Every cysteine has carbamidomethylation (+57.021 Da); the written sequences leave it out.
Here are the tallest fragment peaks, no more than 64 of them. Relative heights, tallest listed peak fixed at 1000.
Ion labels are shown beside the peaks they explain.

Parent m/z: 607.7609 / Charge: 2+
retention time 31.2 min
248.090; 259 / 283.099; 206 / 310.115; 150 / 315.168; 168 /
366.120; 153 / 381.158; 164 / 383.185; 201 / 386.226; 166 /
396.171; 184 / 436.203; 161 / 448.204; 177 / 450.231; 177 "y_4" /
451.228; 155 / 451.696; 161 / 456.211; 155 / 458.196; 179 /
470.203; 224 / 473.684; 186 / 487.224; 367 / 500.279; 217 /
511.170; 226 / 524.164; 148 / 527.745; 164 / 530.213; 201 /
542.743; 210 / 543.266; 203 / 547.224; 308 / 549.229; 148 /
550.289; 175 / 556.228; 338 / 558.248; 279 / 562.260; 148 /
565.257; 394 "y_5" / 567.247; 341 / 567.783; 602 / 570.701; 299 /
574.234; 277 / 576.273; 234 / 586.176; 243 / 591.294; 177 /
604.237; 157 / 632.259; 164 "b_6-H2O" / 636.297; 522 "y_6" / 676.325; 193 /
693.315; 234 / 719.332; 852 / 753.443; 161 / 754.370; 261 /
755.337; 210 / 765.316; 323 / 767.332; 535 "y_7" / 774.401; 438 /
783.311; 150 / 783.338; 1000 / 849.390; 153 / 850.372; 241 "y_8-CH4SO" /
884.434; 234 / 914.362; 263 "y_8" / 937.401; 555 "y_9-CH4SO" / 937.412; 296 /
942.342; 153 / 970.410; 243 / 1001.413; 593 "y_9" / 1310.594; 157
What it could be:
- NVSM(+15.99)MADSTSR 0.55
- NVSMM(+15.99)ADSTSR 0.45
Protein's organism: Schizosaccharomyces pombe
Precursor neutral mass: 1213.507 Da

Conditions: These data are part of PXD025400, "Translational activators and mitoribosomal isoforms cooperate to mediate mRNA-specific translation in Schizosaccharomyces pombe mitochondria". The sample material stems from Schizosaccharomyces pombe 927. Recorded for this sample: material: mitochondria; extract: anti-cMyc immunoprecipitate. For digestion, trypsin was used. Acquired on timsTOF Pro.